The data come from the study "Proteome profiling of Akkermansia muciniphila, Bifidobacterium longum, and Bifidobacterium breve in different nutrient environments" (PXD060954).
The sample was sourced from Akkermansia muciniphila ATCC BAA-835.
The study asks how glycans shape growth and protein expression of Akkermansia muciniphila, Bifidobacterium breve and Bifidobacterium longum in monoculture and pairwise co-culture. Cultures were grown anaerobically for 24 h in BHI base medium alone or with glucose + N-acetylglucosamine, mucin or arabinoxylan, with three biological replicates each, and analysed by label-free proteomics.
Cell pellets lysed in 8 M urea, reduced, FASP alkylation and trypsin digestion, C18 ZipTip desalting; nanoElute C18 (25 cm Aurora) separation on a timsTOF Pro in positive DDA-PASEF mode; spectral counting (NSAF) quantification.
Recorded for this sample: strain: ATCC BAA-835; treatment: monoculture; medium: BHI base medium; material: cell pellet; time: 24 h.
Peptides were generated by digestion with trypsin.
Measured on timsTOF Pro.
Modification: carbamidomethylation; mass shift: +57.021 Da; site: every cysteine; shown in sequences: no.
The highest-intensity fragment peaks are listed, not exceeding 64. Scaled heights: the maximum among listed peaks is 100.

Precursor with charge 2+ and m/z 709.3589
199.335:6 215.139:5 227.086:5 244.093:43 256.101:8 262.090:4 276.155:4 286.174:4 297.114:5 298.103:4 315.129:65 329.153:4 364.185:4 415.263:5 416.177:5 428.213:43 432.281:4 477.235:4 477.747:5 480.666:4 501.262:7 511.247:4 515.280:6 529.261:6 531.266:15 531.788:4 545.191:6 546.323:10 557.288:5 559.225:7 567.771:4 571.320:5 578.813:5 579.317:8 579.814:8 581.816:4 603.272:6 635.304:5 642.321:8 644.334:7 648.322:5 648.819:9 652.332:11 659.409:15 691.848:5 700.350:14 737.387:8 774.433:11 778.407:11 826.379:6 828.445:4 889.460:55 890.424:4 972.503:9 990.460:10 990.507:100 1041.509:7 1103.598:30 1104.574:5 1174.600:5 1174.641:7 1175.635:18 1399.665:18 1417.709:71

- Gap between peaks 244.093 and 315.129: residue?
  With a residue mass of 71.037, alanine (A) matches the gap of 71.036.

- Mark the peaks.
  215.14,int LT
244.09,b2
286.17,int ALT
298.10,b3-NH3
315.13,b3
428.21,b4
432.28,y4
501.26,a5
511.25,b5-H2O
529.26,b5
546.32,y5
578.81,y11-H2O^2
659.41,y6
700.35,precursor-H2O^2
774.43,y7
889.46,y8
972.50,y9-H2O
990.51,y9
1103.60,y10
1417.71,precursor

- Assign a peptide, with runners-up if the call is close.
  NEALTN(+0.98)DINALTK [almost certain, 99%]

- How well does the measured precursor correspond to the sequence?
  Taking 709.3621 as the calculated m/z, the error equals -4.5 ppm.

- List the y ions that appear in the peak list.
  y4, y5, y6, y7, y8, y9 and y10.

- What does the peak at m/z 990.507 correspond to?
  At m/z 990.507: y9, corresponding to the last 9 residues (TNDINALTK), charge 1+.

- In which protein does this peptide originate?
  Uncharacterized protein (Amuc_1229, B2URG9), residues 63 to 75.